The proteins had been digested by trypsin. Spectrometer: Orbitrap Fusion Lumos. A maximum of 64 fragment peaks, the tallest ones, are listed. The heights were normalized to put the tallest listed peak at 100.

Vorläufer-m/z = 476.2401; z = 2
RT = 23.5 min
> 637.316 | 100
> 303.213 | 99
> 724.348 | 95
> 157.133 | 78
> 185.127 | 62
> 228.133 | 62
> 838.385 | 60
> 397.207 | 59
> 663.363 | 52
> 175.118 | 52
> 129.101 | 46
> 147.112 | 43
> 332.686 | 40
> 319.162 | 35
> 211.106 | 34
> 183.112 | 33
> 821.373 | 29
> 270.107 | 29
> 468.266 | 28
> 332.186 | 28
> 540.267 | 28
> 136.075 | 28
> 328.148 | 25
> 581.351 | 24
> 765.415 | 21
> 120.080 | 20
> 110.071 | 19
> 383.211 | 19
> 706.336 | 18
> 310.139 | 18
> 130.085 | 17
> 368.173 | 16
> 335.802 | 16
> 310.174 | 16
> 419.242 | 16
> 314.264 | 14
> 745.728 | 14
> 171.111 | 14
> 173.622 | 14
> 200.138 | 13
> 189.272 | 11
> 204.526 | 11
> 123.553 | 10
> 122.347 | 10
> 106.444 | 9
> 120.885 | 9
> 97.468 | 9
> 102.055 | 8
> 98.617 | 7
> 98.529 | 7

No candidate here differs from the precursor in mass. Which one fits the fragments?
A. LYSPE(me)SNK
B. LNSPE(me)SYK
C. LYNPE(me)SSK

Option B. Matching the b and y ions to the spectrum gives 2 for A, 9 for B and 2 for C.

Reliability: good, 90%
Assigned peaks: 147.112 y1 +K; 310.174 y2 +Y; 397.207 y3 +S; 540.267 y4 +E(me); 637.316 y5 +P; 319.162 y5++; 724.348 y6 +S; 838.385 y7 +N; 228.133 b2 +LN; 129.101 y1-H2O; 130.085 y1-NH3; 706.336 y6-H2O; 211.106 b2-NH3; 200.138 a2; 310.139 internal SPE(me)-H2O; 328.148 internal SPE(me); 136.075 imm(Y)